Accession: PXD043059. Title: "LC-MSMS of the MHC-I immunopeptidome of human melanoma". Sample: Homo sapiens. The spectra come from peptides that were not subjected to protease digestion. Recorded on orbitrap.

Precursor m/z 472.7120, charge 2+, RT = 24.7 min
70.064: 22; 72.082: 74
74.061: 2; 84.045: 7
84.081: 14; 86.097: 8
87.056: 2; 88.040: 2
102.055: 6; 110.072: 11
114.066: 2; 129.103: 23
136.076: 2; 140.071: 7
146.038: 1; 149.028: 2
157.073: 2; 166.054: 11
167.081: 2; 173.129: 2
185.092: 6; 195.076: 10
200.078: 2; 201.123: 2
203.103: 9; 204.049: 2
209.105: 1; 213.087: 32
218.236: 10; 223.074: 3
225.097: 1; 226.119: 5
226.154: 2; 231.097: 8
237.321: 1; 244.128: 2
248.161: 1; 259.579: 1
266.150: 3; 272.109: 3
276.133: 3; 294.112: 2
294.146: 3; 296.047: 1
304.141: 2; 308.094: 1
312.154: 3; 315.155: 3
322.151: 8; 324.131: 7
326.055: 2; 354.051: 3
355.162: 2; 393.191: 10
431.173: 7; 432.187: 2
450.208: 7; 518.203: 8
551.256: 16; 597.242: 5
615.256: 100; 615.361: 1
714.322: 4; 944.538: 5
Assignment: ETVPSHAGM(+15.99) [99%]
PTMs: oxidation on M9
Error: +2.7 ppm
Bonds covered: 7 of 8
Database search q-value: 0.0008
Source protein: HMG domain-containing protein 3 (HMGXB3, Q12766)
Fragment ions: imm P = 70.064, imm V = 72.082, imm T = 74.061, imm E-H2O = 84.045, a1 = 102.055, imm H = 110.072, y1 = 166.054, internal-PS-H2O = 167.081, internal-TV-CO = 173.129, internal-PS = 185.092, internal-TV = 201.123, a2 = 203.103, internal-HA = 209.105, b2-H2O = 213.087, y2 = 223.074, internal-SH = 225.097, b2 = 231.097, y3 = 294.112, internal-PSH-H2O = 304.141, b3-H2O = 312.154, internal-PSH = 322.151, internal-PSHA = 393.191, y4 = 431.173, internal-PSHAG = 450.208, y5 = 518.203, y6-CH4SO = 551.256, y6-H2O = 597.242, y6 = 615.256, y7 = 714.322